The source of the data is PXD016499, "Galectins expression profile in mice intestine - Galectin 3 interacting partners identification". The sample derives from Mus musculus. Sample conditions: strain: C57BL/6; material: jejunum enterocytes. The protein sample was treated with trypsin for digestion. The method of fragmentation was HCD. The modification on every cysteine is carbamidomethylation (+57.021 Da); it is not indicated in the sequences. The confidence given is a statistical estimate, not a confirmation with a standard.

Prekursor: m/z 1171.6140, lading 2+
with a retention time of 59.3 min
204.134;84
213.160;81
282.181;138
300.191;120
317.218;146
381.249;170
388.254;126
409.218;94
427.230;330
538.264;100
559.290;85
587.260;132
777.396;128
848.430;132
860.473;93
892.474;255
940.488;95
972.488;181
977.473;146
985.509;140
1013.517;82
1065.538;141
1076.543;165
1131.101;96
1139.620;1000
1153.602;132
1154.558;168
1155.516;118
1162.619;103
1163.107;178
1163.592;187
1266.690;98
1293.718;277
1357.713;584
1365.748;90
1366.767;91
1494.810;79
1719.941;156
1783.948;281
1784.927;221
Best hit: VLSVCPSNKPAIVEAGGM[Oxidation]QALGK
Est. probability: 0.99
Competing matches: -
Chemical formula: C100H172N28O32S2
Error: +0.0 ppm
From protein: Junction plakoglobin (Jup, Q02257)
Location: 337-359
Order not fixed by the main ion series: V1-L2, P6-K9, P10-A11, G16-Q19, G22-K23
Fragment assignments: 1139.620 (parent-CH4SO++); 1357.713 (y14); 427.230 (int(PSNK)); 1783.948 (y18); 1293.718 (y14-CH4SO); 892.474 (y18++); 972.488 (y19++); 1163.107 (parent-NH3++); 381.249 (b4-H2O); 1076.543 (y11); 1719.941 (y18-CH4SO); 977.473 (y10); 317.218 (y3); 1065.538 (y21++); 985.509 (b9); 282.181 (b3-H2O); 848.430 (y9); 1153.602 (b11); 777.396 (y8); 388.254 (y4); 300.191 (b3); 1162.619 (parent-H2O++); 1266.690 (b12); 940.488 (y19-CH4SO++); 860.473 (y18-CH4SO++); 1365.748 (b13); 559.290 (b5); 204.134 (y2); 1013.517 (b20++); 213.160 (b2); 1494.810 (b14)